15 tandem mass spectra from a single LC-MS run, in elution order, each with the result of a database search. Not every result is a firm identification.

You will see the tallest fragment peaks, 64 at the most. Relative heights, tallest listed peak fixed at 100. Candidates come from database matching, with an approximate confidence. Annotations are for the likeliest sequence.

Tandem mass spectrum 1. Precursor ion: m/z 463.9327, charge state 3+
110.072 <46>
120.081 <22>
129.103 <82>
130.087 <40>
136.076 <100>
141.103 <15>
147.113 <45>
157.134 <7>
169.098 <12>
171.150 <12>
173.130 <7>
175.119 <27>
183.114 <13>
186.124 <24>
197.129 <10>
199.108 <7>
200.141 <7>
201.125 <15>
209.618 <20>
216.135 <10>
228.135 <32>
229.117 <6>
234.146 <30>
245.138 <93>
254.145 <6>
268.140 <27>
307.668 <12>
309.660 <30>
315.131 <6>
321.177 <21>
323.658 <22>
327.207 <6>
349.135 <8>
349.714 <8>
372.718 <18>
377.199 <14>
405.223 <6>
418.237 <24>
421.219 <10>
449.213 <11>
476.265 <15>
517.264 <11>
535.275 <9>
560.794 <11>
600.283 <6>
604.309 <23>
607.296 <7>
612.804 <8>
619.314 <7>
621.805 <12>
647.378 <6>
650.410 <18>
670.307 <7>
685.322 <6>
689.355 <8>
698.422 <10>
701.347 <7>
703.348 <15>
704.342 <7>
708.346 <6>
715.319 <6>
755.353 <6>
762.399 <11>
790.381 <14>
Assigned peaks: none made
Best candidate: unidentified

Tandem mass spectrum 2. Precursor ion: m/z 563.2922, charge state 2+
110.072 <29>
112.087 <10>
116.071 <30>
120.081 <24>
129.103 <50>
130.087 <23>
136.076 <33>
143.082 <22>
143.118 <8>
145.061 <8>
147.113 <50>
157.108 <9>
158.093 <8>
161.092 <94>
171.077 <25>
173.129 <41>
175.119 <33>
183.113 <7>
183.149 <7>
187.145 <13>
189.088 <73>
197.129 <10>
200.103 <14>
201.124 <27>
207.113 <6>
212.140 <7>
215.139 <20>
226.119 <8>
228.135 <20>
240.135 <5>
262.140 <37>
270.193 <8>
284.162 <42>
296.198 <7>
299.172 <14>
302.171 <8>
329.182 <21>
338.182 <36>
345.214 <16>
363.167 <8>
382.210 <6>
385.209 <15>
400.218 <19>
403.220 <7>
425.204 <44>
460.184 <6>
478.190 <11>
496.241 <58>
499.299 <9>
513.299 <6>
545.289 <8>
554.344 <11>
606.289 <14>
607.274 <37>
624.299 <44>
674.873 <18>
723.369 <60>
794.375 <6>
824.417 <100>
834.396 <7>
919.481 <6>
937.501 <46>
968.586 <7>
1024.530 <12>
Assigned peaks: 147.113: y1 +K, 262.140: y2 +D, 425.204: y3 +Y, 496.241: y4 +A, 624.299: y5 +Q, 723.369: y6 +V, 824.417: y7 +T, 937.501: y8 +L, 1024.530: y9 +S, 189.088: b2 +TS, 302.171: b3 +L, 403.220: b4 +T, 129.103: y1-H2O, 130.087: y1-NH3, 606.289: y5-H2O, 607.274: y5-NH3, 171.077: b2-H2O, 284.162: b3-H2O, 385.209: b4-H2O, 161.092: a2, 173.129: int SL-CO, 183.113: int SL-H2O, 187.145: int LT-CO, 197.129: int LT-H2O, 200.103: int QA, 201.124: int SL, 215.139: int LT, 228.135: int VQ, 299.172: int VQA, 329.182: int TVQ, 363.167: int QAY, 400.218: int TVQA, 136.076: Y immonium
Best candidate: TSLTVQAYDK
Match confidence: 99%

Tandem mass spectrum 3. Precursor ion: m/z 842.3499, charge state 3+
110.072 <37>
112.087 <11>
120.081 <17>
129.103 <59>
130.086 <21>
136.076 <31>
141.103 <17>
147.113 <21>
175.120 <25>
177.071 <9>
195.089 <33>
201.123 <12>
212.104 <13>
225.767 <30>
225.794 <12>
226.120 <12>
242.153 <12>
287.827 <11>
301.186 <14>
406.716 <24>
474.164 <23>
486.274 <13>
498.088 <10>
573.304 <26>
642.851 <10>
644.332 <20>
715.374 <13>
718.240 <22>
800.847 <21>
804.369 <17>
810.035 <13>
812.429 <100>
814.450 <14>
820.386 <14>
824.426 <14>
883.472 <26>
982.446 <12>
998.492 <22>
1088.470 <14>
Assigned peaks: 147.113: y1 +K, 301.186: y3 +GP, 486.274: y6 +GGA, 573.304: y7 +S, 644.332: y8 +A, 715.374: y9 +A, 812.429: y10 +P, 406.716: y10²⁺, 883.472: y11 +A, 998.492: y12 +D, 800.847: y18²⁺, 129.103: y1-H2O, 130.086: y1-NH3, 212.104: int PGG, 226.120: int AGP, 474.164: int PGGM[Oxidation]D, 136.076: Y immonium
Best candidate: MYQGAGADMPGGM[Oxidation]DEDAPAASGGAGPK
Match confidence: 80%
Other contenders: MYQGAGADM[Oxidation]PGGMDEDAPAASGGAGPK (prob. 5%)
The fragments leave the site open.

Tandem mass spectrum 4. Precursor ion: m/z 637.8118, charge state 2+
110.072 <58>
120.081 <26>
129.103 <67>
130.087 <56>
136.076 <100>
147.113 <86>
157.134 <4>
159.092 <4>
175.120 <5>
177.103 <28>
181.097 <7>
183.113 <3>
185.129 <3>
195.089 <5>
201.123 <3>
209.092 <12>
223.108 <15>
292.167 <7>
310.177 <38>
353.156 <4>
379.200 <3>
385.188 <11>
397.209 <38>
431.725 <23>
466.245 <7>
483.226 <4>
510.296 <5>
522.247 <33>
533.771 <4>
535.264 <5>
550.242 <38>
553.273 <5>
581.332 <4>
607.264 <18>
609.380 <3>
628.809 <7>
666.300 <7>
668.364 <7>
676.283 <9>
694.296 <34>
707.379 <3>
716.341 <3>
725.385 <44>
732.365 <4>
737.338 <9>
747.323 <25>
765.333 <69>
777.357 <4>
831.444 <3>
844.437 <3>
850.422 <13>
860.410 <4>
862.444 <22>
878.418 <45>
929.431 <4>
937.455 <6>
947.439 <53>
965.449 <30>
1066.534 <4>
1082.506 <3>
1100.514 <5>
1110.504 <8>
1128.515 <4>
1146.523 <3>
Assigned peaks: 147.113: y1 +K, 310.177: y2 +Y, 397.209: y3 +S, 510.296: y4 +I, 581.332: y5 +A, 668.364: y6 +S, 725.385: y7 +G, 862.444: y8 +H, 431.725: y8²⁺, 1066.534: y10 +GF, 533.771: y10²⁺, 209.092: b2 +[Gln->pyro-Glu]-QP, 550.242: b5 +GFH, 607.264: b6 +G, 694.296: b7 +S, 765.333: b8 +A, 878.418: b9 +I, 965.449: b10 +S, 483.226: b10²⁺, 1128.515: b11 +Y, 129.103: y1-H2O, 130.087: y1-NH3, 292.167: y2-H2O, 379.200: y3-H2O, 707.379: y7-H2O, 844.437: y8-H2O, 676.283: b7-H2O, 747.323: b8-H2O, 860.410: b9-H2O, 947.439: b10-H2O, 1110.504: b11-H2O, 181.097: a2, 522.247: a5, 666.300: a7, 737.338: a8, 850.422: a9, 937.455: a10, 1100.514: a11, 628.809: parent-H2O²⁺, 157.134: int AI-CO, 183.113: int IS-H2O, 185.129: int AI, 195.089: int HG, 201.123: int IS, 353.156: int HGSA, 110.072: H immonium, 120.081: F immonium, 136.076: Y immonium
Best candidate: [Gln->pyro-Glu]-QPGFHGSAISYK
Match confidence: 99%

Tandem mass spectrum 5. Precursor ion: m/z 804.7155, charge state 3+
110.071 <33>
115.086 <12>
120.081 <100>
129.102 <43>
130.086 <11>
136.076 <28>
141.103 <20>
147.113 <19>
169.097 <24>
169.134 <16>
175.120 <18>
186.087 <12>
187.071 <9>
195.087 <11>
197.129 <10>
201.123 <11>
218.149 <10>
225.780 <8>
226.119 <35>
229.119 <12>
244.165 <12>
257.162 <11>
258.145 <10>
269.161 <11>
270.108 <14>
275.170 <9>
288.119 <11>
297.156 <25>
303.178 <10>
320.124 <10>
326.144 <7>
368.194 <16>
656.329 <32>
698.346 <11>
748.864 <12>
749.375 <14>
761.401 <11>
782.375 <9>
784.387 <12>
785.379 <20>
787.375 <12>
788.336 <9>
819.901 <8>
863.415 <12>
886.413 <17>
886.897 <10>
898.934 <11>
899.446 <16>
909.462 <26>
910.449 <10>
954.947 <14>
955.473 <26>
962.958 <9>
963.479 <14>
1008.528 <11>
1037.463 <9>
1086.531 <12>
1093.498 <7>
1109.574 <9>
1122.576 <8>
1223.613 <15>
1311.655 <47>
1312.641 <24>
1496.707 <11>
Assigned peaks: 147.113: y1 +K, 275.170: y2 +Q, 761.401: y7, 1086.531: y10 +MGH, 1311.655: y12 +PQ, 656.329: y12²⁺, 1496.707: y15 +GGA, 748.864: y15²⁺, 784.387: y16²⁺ +A, 819.901: y17²⁺ +A, 863.415: y18²⁺ +S, 898.934: y19²⁺ +A, 962.958: y21²⁺ +GA, 698.346: y23³⁺ +PA, 320.124: b3 +DGF, 129.102: y1-H2O, 130.086: y1-NH3, 257.162: y2-H2O, 258.145: y2-NH3, 186.087: int AGG, 226.119: int PAG, 297.156: int APQ, 368.194: int PAGAA, 110.071: H immonium, 120.081: F immonium
Best candidate: DGFPAGAASAAGGAPQMGHSSALQQK
Match confidence: 90%
Apparently also in the isolation window: GETVTNVSEYQAIAK, charge 2, m/z 805.40; its peaks: 187.071: b2, 218.149: y2, 288.119: b3, 909.462: y8, 1008.528: y9, 1122.576: y10

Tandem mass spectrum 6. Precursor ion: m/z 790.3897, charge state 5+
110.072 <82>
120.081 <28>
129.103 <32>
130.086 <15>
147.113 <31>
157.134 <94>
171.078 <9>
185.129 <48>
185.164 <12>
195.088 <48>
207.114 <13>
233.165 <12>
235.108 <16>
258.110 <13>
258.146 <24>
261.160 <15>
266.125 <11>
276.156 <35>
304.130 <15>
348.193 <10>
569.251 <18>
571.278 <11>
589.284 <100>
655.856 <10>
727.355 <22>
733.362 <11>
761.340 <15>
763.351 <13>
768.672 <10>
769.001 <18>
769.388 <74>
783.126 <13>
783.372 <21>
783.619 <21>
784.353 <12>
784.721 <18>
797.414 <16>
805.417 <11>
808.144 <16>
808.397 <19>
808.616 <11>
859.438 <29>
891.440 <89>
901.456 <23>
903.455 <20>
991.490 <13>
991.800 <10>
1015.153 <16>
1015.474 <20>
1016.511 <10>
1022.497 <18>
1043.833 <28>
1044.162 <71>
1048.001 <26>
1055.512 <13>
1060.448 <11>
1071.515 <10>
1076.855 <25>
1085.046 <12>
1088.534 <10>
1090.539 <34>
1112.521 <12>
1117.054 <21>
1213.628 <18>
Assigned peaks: 147.113: y1 +K, 733.362: y11²⁺, 797.414: y12²⁺ +K, 903.455: y14²⁺ +PD, 1090.539: y17²⁺ +PNY, 727.355: y17³⁺, 1043.833: y26³⁺, 1076.855: y27³⁺ +V, 185.129: b2 +AL, 129.103: y1-H2O, 130.086: y1-NH3, 258.146: y2-NH3, 157.134: a2, 348.193: int SFL, 110.072: H immonium, 120.081: F immonium, 1044.162: y26³⁺ isotope
Best candidate: ALTSSFLVSADM[Oxidation]AHALHPNYPDKHEEYHRPELQK
Match confidence: 60%
Apparently also in the isolation window: HGAGM[Oxidation]VPYVLLRPSDGDPTDEK, charge 3, m/z 790.72; its peaks: 195.088: b2, 266.125: b3, 276.156: y2, 569.251: b6, 589.284: y5, 761.340: y7, 1060.448: y10

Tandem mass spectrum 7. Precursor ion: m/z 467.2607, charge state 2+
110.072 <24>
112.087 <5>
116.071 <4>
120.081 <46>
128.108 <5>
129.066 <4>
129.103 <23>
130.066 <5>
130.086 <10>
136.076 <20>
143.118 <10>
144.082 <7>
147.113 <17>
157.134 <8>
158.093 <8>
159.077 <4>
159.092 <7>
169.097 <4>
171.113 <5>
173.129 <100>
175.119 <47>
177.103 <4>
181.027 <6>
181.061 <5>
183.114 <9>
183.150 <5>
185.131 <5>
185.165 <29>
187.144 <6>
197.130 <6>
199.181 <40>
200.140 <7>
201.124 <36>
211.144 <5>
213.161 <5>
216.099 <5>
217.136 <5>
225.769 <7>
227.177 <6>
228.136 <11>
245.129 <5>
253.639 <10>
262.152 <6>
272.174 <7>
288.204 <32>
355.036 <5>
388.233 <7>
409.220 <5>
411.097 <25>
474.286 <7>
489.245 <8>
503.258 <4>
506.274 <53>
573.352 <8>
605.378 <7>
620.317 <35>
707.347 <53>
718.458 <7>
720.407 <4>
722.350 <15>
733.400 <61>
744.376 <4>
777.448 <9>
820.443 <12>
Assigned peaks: 175.119: y1 +R, 262.152: y2 +S, 409.220: y3 +F, 506.274: y4 +P, 253.639: y4²⁺, 620.317: y5 +N, 733.400: y6 +L, 201.124: b2 +SI, 158.093: y1-NH3, 489.245: y4-NH3, 183.114: b2-H2O, 173.129: a2, 199.181: int IL-CO, 200.140: int LN-CO, 217.136: int PF-CO, 227.177: int IL, 228.136: int LN, 245.129: int PF, 112.087: R-NH3 immonium, 120.081: F immonium
Best candidate: SILNPFSR
Match confidence: 45%
Other contenders: SLLNPFSR (prob. 45%)
These differ only by I and L, which have the same mass.

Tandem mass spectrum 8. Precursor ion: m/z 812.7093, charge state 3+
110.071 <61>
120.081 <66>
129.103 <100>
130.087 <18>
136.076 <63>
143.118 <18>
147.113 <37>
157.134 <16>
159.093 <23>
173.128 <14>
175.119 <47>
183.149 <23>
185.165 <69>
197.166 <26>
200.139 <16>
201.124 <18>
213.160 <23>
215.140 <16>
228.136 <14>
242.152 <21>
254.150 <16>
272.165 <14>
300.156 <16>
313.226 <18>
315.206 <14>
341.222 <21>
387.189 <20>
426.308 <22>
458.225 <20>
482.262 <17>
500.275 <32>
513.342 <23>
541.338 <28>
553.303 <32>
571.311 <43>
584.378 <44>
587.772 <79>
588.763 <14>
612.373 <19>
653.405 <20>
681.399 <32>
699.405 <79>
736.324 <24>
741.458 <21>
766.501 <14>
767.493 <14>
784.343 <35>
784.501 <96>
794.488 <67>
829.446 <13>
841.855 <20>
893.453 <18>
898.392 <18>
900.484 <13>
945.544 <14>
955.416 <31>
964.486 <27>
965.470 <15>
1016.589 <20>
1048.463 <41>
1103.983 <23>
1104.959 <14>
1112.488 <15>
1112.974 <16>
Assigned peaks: 175.119: y1 +R, 587.772: y9²⁺, 784.343: y12²⁺ +FMD, 841.855: y13²⁺ +D, 898.392: y14²⁺ +L, 955.416: y15²⁺ +N, 1048.463: y16²⁺ +W, 1112.488: y17²⁺ +Q, 213.160: b2 +VI, 341.222: b3 +Q, 1103.983: y17-NH3²⁺, 185.165: a2, 313.226: a3, 110.071: H immonium, 120.081: F immonium, 136.076: Y immonium, 159.093: W immonium
Best candidate: VIQWNLDFMDHNEQGDRYR
Match confidence: 90%

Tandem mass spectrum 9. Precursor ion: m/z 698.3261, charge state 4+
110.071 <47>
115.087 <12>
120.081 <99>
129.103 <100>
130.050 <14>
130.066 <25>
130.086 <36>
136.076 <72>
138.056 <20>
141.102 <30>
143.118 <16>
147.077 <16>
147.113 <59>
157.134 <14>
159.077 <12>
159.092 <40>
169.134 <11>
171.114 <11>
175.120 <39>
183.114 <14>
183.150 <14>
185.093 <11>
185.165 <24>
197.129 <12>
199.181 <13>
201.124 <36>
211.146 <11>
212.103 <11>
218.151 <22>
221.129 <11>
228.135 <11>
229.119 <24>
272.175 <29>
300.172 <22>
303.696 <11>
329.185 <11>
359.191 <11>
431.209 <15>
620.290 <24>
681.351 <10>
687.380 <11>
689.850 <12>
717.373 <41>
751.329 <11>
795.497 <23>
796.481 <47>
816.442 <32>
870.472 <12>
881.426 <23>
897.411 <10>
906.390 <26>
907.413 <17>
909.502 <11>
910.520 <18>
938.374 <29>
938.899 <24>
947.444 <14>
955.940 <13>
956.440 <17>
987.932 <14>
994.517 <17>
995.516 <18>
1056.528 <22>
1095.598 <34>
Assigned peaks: 147.113: y1 +K, 218.151: y2 +A, 620.290: y6, 751.329: y7 +M, 987.932: y17²⁺, 159.077: b2 +TG, 717.373: b6, 359.191: b6²⁺, 816.442: b7 +V, 897.411: b15²⁺, 129.103: y1-H2O, 130.086: y1-NH3, 201.124: y2-NH3, 329.185: y3-H2O, 431.209: int PFW, 120.081: F immonium, 159.092: W immonium
Best candidate: TGKPFWVVSEDM[Oxidation]ERDVFMSADEAK
Match confidence: 85%
Other contenders: TGKPFWVVSEDMERDVFM[Oxidation]SADEAK (prob. 5%)
The fragments leave the site open.

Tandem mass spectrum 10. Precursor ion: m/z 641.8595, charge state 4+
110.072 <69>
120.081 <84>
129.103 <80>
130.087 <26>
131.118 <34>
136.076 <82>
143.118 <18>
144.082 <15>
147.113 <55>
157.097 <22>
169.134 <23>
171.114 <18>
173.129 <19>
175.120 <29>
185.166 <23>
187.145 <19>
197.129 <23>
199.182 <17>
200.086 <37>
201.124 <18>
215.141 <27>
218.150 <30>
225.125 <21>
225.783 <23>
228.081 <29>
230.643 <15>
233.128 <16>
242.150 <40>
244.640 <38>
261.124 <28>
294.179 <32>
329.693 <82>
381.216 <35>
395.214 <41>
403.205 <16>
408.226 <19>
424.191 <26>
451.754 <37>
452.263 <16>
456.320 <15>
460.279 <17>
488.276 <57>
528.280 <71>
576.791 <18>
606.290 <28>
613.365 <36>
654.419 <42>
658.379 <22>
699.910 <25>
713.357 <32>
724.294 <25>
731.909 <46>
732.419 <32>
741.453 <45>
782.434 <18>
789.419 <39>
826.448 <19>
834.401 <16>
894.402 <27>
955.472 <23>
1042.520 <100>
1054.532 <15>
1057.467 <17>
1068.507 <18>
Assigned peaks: 147.113: y1 +K, 218.150: y2 +A, 460.279: y4 +EL, 230.643: y4²⁺, 741.453: y7 +PLA, 731.909: y14²⁺, 782.434: y15²⁺ +T, 488.276: b4, 244.640: b4²⁺, 294.179: b5²⁺ +V, 658.379: b6 +A, 329.693: b6²⁺, 789.419: b7 +M, 395.214: b7²⁺, 451.754: b8²⁺ +L, 129.103: y1-H2O, 130.087: y1-NH3, 201.124: y2-NH3, 699.910: y14-CH4SO²⁺, 110.072: H immonium
Best candidate: RPPHVAMLVTPGM[Oxidation]GHLIPLAELAK
Match confidence: 90%

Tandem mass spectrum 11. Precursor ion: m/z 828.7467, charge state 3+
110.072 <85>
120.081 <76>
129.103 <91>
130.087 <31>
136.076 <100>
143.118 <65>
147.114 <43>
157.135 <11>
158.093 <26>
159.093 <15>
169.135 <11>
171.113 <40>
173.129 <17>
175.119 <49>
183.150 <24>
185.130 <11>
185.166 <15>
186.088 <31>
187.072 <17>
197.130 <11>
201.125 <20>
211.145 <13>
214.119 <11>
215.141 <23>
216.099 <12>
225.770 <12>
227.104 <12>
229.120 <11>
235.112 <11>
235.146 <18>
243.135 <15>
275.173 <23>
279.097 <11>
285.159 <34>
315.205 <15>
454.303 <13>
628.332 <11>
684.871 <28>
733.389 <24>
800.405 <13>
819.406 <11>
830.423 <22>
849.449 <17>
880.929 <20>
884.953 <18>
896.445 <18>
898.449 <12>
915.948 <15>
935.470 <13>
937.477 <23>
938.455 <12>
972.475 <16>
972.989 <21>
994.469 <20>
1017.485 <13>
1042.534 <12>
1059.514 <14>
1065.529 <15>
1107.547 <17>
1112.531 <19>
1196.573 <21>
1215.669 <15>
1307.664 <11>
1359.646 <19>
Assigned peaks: none made
Best candidate: unknown

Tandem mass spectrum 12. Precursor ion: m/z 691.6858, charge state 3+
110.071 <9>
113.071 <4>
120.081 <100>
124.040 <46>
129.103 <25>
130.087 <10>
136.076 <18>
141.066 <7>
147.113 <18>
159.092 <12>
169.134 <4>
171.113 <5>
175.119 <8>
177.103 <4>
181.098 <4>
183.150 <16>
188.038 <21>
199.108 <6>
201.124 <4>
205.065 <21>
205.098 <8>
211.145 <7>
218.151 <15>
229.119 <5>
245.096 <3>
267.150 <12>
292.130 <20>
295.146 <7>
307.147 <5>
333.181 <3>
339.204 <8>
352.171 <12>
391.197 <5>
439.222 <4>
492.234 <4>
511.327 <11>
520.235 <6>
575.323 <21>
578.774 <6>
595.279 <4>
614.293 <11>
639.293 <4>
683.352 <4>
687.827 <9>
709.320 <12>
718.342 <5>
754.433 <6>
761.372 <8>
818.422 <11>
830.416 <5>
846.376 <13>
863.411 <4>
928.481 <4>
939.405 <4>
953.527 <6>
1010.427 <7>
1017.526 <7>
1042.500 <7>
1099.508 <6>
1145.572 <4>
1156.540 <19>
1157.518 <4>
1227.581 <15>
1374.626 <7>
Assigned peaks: 147.113: y1 +K, 575.323: y5, 818.422: y7 +GW, 1017.526: y9 +AQ, 1145.572: y10 +Q, 292.130: b3 +SGF, 391.197: b4 +V, 520.235: b5 +E, 718.342: b7 +PT, 928.481: b9 +PI, 129.103: y1-H2O, 130.087: y1-NH3, 511.327: y5-CH4SO, 953.527: y9-CH4SO, 339.204: int PIQ, 120.081: F immonium, 159.092: W immonium
Best candidate: SGFVEPTPIQAQGWPM[Oxidation]ALK
Match confidence: 98%

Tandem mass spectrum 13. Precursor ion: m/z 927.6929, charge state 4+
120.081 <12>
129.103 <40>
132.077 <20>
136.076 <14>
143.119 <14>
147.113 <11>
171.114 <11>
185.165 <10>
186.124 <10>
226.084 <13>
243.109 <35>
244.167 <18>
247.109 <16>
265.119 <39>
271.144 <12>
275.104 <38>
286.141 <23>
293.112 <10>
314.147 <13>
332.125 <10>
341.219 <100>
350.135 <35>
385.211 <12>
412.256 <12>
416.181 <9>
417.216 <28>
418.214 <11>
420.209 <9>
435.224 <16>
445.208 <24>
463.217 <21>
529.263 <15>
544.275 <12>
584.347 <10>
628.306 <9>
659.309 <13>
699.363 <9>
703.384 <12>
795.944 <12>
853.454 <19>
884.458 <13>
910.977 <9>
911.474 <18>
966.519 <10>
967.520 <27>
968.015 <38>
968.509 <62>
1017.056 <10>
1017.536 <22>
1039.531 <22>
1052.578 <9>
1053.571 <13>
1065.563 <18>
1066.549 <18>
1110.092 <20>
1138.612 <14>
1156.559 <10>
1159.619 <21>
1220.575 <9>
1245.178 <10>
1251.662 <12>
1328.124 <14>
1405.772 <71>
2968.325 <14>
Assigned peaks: 147.113: y1 +K, 420.209: y4 +SGE, 884.458: y15²⁺, 628.306: y16³⁺ +D, 1220.575: y21²⁺, 243.109: b2 +NQ, 314.147: b3 +A, 129.103: y1-H2O, 226.084: b2-NH3, 136.076: Y immonium
Best candidate: NQAQALEDALDVEDLEADKRPEDLM[Oxidation]LSYVSGEK
Match confidence: 60%
Apparently also in the isolation window: EYGLVDAVIDDGKPGLVAPTADATAPPK, charge 3, m/z 927.48; its peaks: 244.167: y2, 293.112: b2, 341.219: y3, 350.135: b3, 412.256: y4, 463.217: b4, 699.363: y7, 968.509: y10, 1138.612: y12, 1405.772: y15

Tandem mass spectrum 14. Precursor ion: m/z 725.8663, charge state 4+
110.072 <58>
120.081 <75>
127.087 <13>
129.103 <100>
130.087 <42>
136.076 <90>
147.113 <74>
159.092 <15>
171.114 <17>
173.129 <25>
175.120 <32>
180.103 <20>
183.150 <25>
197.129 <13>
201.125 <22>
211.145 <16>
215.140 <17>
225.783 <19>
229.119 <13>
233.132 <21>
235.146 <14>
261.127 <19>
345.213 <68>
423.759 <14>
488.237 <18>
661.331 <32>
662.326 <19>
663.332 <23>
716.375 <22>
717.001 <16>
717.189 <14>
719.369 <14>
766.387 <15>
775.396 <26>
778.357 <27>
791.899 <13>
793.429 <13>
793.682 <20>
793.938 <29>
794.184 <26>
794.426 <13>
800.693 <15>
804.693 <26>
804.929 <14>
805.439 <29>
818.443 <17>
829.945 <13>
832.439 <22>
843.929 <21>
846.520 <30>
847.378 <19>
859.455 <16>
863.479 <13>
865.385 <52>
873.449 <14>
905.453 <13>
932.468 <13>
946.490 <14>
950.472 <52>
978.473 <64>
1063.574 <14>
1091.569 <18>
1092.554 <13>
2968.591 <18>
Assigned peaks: 147.113: y1 +K, 345.213: y3 +PT, 846.520: y7, 423.759: y7²⁺, 775.396: y13²⁺, 905.453: y15²⁺ +M[Oxidation]L, 663.332: b5, 778.357: b6 +D, 865.385: b7 +S, 978.473: b8 +I, 1091.569: b9 +I, 129.103: y1-H2O, 130.087: y1-NH3, 766.387: y13-H2O²⁺, 847.378: b7-H2O, 950.472: a8, 120.081: F immonium, 136.076: Y immonium
Best candidate: FRFPDDSIIM[Oxidation]LTEEQTDPYKIPTK
Match confidence: 90%

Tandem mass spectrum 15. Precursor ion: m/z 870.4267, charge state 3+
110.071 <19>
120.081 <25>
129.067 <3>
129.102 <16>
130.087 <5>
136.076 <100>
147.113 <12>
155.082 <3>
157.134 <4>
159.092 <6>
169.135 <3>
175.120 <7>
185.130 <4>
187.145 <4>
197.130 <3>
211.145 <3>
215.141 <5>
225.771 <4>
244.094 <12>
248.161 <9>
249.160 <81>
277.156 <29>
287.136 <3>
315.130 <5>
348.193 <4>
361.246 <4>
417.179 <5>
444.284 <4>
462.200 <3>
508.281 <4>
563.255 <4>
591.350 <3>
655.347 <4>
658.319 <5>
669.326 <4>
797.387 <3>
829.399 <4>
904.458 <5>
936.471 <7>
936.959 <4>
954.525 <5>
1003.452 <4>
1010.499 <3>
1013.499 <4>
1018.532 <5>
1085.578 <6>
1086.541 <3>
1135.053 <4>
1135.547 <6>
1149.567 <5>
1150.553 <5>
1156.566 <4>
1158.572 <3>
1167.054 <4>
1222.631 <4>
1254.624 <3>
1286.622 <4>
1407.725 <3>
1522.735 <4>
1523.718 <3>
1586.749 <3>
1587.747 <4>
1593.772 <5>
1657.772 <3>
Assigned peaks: 147.113: y1 +K, 248.161: y2 +T, 361.246: y3 +L, 508.281: y4 +M[Oxidation], 655.347: y5 +F, 1018.532: y8 +SYL, 1149.567: y9 +M, 1286.622: y10 +H, 1586.749: y13 +DAN, 1657.772: y14 +A, 829.399: y14²⁺, 936.471: y16²⁺ +TL, 1167.054: y21²⁺, 277.156: b2 +YL, 348.193: b3 +A, 129.102: y1-H2O, 130.087: y1-NH3, 444.284: y4-CH4SO, 591.350: y5-CH4SO, 1085.578: y9-CH4SO, 1222.631: y10-CH4SO, 1522.735: y13-CH4SO, 1593.772: y14-CH4SO, 797.387: y14-CH4SO²⁺, 904.458: y16-CH4SO²⁺, 1135.053: y21-CH4SO²⁺, 249.160: a2, 129.067: int AG, 157.134: int LA-CO, 185.130: int LA, 187.145: int TL-CO, 197.130: int TL-H2O, 215.141: int TL, 244.094: int AGD, 315.130: int AGDA, 110.071: H immonium, 120.081: F immonium, 136.076: Y immonium, 1135.547: y21-CH4SO²⁺ isotope, 1587.747: y13 isotope
Best candidate: YLAGDAFTLADANHMSYLFM[Oxidation]LTK
Match confidence: 90%

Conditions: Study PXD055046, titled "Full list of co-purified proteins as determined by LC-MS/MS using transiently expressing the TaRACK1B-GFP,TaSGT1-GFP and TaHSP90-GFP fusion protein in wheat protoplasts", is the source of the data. Organism of origin: Triticum aestivum. Experimental condition: material: protoplasts; genotype: transient expression of TaSGT1-GFP; treatment: bait TaSGT1-GFP; time: 16 h after transfection; extract: immunoprecipitation eluate. Peptides were generated by digestion with trypsin. Method used for fragmentation: HCD.